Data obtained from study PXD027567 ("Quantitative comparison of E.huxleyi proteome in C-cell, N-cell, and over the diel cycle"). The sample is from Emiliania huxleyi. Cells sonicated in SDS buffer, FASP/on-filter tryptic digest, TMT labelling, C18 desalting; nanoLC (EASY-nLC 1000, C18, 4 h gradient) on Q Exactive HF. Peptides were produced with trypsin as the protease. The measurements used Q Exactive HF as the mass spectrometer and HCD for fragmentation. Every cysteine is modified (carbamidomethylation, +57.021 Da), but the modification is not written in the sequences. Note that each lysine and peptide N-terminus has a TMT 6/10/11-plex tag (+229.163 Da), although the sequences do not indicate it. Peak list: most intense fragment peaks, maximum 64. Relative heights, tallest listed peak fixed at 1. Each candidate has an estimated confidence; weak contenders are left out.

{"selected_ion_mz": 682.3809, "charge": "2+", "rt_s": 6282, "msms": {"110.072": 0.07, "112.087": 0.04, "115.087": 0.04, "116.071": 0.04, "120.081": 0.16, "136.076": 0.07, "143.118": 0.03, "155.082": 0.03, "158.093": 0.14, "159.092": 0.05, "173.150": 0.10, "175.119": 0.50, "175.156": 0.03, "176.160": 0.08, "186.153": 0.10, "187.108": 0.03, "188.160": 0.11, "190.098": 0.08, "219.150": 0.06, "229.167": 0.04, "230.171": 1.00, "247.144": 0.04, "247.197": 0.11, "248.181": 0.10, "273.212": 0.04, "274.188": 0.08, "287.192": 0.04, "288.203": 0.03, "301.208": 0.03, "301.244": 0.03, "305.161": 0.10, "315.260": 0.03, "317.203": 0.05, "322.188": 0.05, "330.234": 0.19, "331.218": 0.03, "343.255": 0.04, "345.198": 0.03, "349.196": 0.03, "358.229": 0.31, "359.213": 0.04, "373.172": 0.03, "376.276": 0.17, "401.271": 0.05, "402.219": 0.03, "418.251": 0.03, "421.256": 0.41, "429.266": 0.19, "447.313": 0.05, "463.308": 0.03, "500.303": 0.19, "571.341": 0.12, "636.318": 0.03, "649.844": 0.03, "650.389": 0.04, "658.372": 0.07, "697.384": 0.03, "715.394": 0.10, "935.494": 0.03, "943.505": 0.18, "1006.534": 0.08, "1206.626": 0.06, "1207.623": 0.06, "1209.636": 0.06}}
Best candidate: QAAASGIDVFR, probability 0.99
Modified residues: only the fixed ones; Formula: C57[13C]4H99N16[15N]O18; Matched intensity: 65%; Bond coverage: 9 of 10
Fragment assignments:
m/z 230.171: intact tag
m/z 175.119: y1
m/z 421.256: y3
m/z 358.229: b1
m/z 429.266: b2
m/z 330.234: a1
m/z 500.303: b3
m/z 943.505: b8
m/z 120.081: immonium F
m/z 158.093: y1-NH3
m/z 571.341: b4
m/z 715.394: b6
m/z 305.161: y2-NH3
m/z 1006.534: y10
m/z 658.372: b5
m/z 219.150: int. VF-CO
m/z 401.271: a2
m/z 322.188: y2
m/z 112.087: immonium R-NH3
m/z 247.144: int. VF
m/z 373.172: int. SGID
m/z 935.494: y9
m/z 697.384: b6-H2O